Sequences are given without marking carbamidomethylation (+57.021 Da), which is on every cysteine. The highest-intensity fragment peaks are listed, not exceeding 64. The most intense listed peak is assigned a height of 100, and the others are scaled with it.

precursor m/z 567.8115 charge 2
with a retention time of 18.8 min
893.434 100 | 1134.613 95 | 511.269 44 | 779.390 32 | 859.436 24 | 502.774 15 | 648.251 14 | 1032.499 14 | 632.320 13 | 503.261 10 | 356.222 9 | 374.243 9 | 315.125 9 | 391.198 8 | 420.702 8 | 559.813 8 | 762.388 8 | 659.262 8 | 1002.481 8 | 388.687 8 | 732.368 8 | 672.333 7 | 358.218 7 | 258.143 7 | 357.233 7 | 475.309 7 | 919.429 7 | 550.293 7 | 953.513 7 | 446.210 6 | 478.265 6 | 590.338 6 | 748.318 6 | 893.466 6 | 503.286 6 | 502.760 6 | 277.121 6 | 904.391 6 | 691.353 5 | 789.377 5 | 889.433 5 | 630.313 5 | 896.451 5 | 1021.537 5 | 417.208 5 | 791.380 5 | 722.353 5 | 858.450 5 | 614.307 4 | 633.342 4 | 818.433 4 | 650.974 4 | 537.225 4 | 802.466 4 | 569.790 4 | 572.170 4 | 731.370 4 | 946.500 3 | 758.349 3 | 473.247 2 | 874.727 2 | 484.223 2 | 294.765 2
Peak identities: 374.243 -> y3 +QVK; 503.286 -> y4 +E; 632.320 -> y5 +E; 779.390 -> y6 +F; 893.434 -> y7 +N; 1021.537 -> y8 +K; 511.269 -> y8 2+; 889.433 -> b7; 614.307 -> y5-H2O; 502.760 -> y8-NH3 2+; 1134.613 -> p
Peptide call: LKNFEEQVK
Estimated confidence: 99%
Monoisotopic mass: 1133.6081 Da; Precursor error: +0.3 ppm; Intensity explained: 48%; Cleavages seen: 7 of 8; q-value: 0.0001; Source protein: Murein L,D-transpeptidase YcbB/YkuD (SAMN05444388_102545, A0A1M5JI62); Position in protein: 57-65

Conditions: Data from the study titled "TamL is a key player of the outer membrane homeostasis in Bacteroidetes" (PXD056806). The analysed material came from Flavobacterium johnsoniae. Conditions of this sample: medium: CYE medium. Proteolytic enzyme: trypsin. Spectra were acquired on timsTOF Pro.